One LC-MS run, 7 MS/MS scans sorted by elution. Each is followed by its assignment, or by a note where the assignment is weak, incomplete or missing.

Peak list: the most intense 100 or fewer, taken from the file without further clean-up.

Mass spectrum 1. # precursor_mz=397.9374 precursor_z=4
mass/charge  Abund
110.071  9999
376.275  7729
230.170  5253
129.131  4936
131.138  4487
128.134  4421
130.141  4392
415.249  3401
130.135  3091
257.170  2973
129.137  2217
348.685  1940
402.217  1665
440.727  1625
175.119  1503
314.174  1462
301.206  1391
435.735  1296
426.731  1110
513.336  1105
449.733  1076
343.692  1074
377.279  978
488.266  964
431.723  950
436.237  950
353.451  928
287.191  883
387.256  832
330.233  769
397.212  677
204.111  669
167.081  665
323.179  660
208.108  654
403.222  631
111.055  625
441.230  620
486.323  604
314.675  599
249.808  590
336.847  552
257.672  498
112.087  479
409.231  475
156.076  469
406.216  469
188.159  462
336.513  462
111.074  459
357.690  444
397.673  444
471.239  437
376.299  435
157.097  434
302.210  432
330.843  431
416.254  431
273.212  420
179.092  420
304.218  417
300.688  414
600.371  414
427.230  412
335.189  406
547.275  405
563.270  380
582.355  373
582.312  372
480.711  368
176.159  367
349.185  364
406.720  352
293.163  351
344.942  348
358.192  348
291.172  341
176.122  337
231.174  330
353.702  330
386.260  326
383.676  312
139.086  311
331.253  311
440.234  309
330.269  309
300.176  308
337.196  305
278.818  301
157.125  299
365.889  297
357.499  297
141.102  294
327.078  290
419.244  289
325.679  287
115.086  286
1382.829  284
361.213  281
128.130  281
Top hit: (tmt)-GDS(ph)RS(ph)PSHK(tmt)
Probability: 50%
Competing matches: (tmt)-GDS(ph)RSPS(ph)HK(tmt) (prob. 30%); (tmt)-GDSRS(ph)PS(ph)HK(tmt) (prob. 20%)
Peak assignments (top candidate):
ion	m/z
y1	376.275
y2	513.336
y2^2	257.170
y3	600.371
y3^2	300.688
b1	287.191
b2	402.217
y3-H2O	582.355
b3-H3PO4	471.239
b4-H3PO4^2	314.174
immonium H	110.071
immonium R-NH3	112.087
cleaved tag	230.170
tag reporter	128.130
tag reporter	128.134
tag reporter	129.131
tag reporter	129.137
tag reporter	130.135
tag reporter	130.141
tag reporter	131.138
immonium H 13C	111.074
cleaved tag 13C	231.174
y2^2 13C	257.672
b4-H3PO4^2 13C	314.675
y1 13C	377.279
b2 13C	403.222

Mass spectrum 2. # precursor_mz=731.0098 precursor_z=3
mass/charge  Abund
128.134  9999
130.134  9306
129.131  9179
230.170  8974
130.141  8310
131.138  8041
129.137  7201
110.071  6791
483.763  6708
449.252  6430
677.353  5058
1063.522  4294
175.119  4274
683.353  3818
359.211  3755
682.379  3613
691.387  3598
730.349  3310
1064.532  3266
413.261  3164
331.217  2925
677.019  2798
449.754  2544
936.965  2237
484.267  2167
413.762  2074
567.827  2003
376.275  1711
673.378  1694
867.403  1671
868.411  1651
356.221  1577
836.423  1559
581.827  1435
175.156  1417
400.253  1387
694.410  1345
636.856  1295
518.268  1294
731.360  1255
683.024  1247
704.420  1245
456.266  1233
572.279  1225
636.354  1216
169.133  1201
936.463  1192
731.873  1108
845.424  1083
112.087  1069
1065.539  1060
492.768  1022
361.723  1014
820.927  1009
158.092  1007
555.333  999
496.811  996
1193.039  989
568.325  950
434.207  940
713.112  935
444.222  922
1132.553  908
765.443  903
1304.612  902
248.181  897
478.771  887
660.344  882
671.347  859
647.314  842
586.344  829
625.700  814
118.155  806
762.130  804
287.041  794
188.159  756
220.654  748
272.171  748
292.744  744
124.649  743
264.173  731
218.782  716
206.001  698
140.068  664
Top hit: (tmt)-EPVRADS(ph)PVHM(ox)EQQSR
Probability: 99%
Peak assignments:
ion	m/z
y1	175.119
y4	518.268
y5	647.314
b1	359.211
b2	456.266
b3	555.333
b4^2	356.221
b6^2	449.252
y1-NH3	158.092
y6-CH4SO	730.349
y7-CH4SO	867.403
y9-CH4SO	1063.522
b4-NH3	694.410
b5-NH3	765.443
b7-H3PO4^2	483.763
b9-H3PO4^2	581.827
a1	331.217
immonium H	110.071
immonium R-NH3	112.087
cleaved tag	230.170
tag reporter	128.134
tag reporter	129.131
tag reporter	129.137
tag reporter	130.134
tag reporter	130.141
tag reporter	131.138
b6^2 13C	449.754
b7-H3PO4^2 13C	484.267
y7-CH4SO 13C	868.411
y9-CH4SO 13C	1064.532
y9-CH4SO 13C2	1065.539

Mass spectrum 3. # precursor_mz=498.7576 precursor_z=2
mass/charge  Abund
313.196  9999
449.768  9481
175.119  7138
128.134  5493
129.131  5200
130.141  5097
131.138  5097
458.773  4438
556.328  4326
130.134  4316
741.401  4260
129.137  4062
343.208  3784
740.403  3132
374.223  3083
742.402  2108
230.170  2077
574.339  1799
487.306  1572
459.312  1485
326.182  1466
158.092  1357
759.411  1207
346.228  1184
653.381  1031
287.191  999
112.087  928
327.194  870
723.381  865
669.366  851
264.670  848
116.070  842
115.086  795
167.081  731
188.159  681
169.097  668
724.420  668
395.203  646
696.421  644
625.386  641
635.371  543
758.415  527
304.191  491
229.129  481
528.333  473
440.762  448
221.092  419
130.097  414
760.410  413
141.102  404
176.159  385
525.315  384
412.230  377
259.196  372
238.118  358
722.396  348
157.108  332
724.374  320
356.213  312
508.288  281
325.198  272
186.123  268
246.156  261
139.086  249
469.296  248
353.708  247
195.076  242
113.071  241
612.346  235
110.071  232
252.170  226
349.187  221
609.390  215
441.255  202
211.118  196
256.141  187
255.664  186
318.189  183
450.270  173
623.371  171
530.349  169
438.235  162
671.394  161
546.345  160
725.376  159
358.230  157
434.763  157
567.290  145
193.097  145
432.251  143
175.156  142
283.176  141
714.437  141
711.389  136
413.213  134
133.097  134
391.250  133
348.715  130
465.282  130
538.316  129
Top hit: (tmt)-GSLS(ph)PAR
Probability: 99%
Peak assignments:
ion	m/z
y1	175.119
y2	246.156
y3	343.208
b1	287.191
b2	374.223
b3	487.306
y1-H2O	157.108
y1-NH3	158.092
y2-NH3	229.129
y3-H2O	325.198
y3-NH3	326.182
y4-H3PO4	412.230
y5-H3PO4	525.315
y6-H3PO4	612.346
b2-H2O	356.213
b3-H2O	469.296
b4-H3PO4	556.328
b5-H3PO4	653.381
b6-H3PO4	724.420
a1	259.196
a2	346.228
a3	459.312
precursor-H3PO4^2	449.768
int(PA-CO)	141.102
int(PA)	169.097
immonium R-NH3	112.087
cleaved tag	230.170
tag reporter	128.134
tag reporter	129.131
tag reporter	129.137
tag reporter	130.134
tag reporter	130.141
tag reporter	131.138
precursor-H3PO4^2 13C	450.270

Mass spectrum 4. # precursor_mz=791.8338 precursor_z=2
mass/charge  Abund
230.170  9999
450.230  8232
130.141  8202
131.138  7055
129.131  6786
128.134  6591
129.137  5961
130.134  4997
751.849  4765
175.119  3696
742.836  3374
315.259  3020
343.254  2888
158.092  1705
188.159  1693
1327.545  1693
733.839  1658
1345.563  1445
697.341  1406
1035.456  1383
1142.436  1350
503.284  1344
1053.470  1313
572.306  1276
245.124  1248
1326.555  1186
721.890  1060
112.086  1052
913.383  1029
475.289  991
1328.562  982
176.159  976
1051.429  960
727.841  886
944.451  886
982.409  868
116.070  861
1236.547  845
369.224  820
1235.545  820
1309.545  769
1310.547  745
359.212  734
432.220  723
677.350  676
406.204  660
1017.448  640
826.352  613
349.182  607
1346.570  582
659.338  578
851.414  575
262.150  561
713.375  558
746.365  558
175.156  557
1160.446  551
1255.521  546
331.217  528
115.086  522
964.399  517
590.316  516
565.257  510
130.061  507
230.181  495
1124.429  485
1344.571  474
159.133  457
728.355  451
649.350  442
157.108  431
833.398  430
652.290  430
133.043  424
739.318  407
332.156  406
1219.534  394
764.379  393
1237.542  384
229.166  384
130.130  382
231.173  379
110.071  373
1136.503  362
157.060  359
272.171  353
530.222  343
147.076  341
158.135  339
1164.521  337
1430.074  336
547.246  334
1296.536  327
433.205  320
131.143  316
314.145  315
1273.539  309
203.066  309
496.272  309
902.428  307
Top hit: (tmt)-LC(cam)S(ph)SSSSDTSSR
Probability: 80%
Competing matches: (tmt)-LC(cam)SS(ph)SSSDTSSR (prob. 15%)
Peak assignments (top candidate):
ion	m/z
y1	175.119
y2	262.150
y3	349.182
y4	450.230
y5	565.257
y6	652.290
y7	739.318
y8	826.352
y9	913.383
b1	343.254
b2	503.284
y1-H2O	157.108
y1-NH3	158.092
y2-NH3	245.124
y3-NH3	332.156
y4-H2O	432.220
y4-NH3	433.205
y5-H2O	547.246
y10-H3PO4	982.409
y11-H3PO4	1142.436
b3-H3PO4	572.306
b4-H3PO4	659.338
b5-H3PO4	746.365
b6-H3PO4	833.398
b8-H3PO4	1035.456
b9-H3PO4	1136.503
a1	315.259
a2	475.289
int(SD)	203.066
immonium R-NH3	112.086
immonium C(cam)	133.043
cleaved tag	230.170
tag reporter	128.134
tag reporter	129.131
tag reporter	129.137
tag reporter	130.130
tag reporter	130.134
tag reporter	130.141
tag reporter	131.138
tag reporter	131.143
cleaved tag 13C	231.173

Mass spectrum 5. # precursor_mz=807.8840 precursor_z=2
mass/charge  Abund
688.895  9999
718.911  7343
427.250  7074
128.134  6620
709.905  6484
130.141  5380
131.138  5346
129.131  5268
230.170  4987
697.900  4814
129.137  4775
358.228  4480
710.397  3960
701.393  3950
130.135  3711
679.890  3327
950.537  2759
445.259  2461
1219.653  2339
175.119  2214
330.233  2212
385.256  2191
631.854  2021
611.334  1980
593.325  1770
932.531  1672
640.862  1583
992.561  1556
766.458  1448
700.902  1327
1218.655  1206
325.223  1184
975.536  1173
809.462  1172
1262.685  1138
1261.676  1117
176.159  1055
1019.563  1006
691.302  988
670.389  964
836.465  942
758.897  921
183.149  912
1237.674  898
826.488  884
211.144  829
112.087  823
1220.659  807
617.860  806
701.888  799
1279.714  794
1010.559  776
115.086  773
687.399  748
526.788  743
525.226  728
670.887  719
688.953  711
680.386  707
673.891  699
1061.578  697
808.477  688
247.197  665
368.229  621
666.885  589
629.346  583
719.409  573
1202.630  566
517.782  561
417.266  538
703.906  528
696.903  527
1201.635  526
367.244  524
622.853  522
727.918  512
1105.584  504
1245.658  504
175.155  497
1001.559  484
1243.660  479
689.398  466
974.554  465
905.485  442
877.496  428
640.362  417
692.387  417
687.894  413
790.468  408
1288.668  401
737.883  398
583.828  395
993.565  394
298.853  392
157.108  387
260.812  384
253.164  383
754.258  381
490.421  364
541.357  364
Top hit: (tmt)-QS(ph)PS(ph)PSTRPIR
Probability: 40%
Competing matches: (tmt)-QS(ph)PSPS(ph)TRPIR (prob. 30%); (tmt)-QS(ph)PSPST(ph)RPIR (prob. 25%)
Peak assignments (top candidate):
ion	m/z
y1	175.119
y3	385.256
y4	541.357
y7	826.488
b1	358.228
b2	525.226
y1-H2O	157.108
y3-H2O	367.244
y3-NH3	368.229
y9-H3PO4	992.561
b2-H3PO4	427.250
b4-H3PO4	691.302
a1	330.233
precursor-H3PO4^2	758.897
immonium R-NH3	112.087
cleaved tag	230.170
tag reporter	128.134
tag reporter	129.131
tag reporter	129.137
tag reporter	130.135
tag reporter	130.141
tag reporter	131.138
y9-H3PO4 13C	993.565

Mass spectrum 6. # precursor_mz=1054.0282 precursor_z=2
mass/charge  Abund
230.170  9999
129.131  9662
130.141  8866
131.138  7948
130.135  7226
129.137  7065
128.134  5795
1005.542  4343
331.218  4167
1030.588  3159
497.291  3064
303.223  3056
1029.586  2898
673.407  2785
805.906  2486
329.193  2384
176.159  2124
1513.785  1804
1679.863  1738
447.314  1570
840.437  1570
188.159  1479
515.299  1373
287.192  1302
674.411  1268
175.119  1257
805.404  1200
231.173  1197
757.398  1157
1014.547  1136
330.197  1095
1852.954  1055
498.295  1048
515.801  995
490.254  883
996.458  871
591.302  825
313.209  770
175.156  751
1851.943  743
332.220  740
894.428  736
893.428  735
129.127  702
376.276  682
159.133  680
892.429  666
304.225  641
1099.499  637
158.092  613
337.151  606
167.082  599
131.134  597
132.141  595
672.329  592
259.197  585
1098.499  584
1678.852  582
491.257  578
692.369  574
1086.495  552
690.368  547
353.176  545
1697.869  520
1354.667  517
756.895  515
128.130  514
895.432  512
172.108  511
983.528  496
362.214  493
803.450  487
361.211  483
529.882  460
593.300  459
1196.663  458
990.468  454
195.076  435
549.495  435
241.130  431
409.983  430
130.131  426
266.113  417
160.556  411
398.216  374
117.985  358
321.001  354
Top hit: (tmt)-TPS(ph)PAAEDAREPEAK(tmt)
Probability: 90%
Peak assignments:
ion	m/z
y1	376.276
y2	447.314
y4	673.407
y7	1029.586
y7^2	515.299
y12^2	756.895
b1	331.218
y14-H3PO4	1678.852
b3-H3PO4	497.291
a1	303.223
cleaved tag	230.170
tag reporter	128.130
tag reporter	128.134
tag reporter	129.127
tag reporter	129.131
tag reporter	129.137
tag reporter	130.131
tag reporter	130.135
tag reporter	130.141
tag reporter	131.134
tag reporter	131.138
tag reporter 13C	132.141
cleaved tag 13C	231.173
a1 13C	304.225
b1 13C	332.220
b3-H3PO4 13C	498.295
y7^2 13C	515.801
y4 13C	674.411
y7 13C	1030.588

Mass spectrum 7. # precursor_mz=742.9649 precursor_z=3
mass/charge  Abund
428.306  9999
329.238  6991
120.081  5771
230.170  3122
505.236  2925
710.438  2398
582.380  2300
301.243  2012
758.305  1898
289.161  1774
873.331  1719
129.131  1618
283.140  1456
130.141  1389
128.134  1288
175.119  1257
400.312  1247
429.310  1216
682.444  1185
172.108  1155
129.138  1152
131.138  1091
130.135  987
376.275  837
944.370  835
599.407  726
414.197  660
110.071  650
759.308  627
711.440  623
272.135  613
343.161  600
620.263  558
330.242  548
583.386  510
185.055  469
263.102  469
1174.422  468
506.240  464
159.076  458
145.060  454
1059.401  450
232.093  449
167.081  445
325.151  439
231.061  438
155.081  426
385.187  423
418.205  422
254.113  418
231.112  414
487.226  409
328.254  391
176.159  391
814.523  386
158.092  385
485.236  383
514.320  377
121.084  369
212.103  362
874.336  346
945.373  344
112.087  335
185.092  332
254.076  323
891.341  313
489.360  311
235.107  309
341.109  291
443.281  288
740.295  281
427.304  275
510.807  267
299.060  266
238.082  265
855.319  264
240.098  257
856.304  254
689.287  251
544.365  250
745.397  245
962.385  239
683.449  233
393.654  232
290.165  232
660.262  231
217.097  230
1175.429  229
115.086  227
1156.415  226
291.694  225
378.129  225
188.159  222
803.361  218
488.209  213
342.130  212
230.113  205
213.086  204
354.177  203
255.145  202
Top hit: (tmt)-VVPGQFDDADS(ph)S(ph)DSENR
Probability: 99%
Peak assignments:
ion	m/z
y1	175.119
y2	289.161
y3	418.205
y4	505.236
y5	620.263
b1	329.238
b2	428.306
b4	582.380
b5	710.438
y1-NH3	158.092
y2-NH3	272.135
y4-H2O	487.226
y4-NH3	488.209
y6-H3PO4	689.287
a1	301.243
a2	400.312
a5	682.444
int(PG)	155.081
int(DD)	231.061
int(FD-CO)	235.107
int(FD)	263.102
int(PGQ)	283.140
int(FDD)	378.129
int(PGQFDD)	660.262
immonium R-NH3	112.087
immonium F	120.081
cleaved tag	230.170
tag reporter	128.134
tag reporter	129.131
tag reporter	129.138
tag reporter	130.135
tag reporter	130.141
tag reporter	131.138
immonium F 13C	121.084
y2 13C	290.165
b1 13C	330.242
b2 13C	429.310
y4 13C	506.240
b4 13C	583.386
a5 13C	683.449
b5 13C	711.440

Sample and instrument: The sample derives from Homo sapiens. Sample conditions: material: biliary tract cancer cells; strain: KKU-100; time: 30 min; extract: Fe(III)-IMAC phosphopeptide enrichment. The sample was digested using trypsin. Spectra from Q Exactive.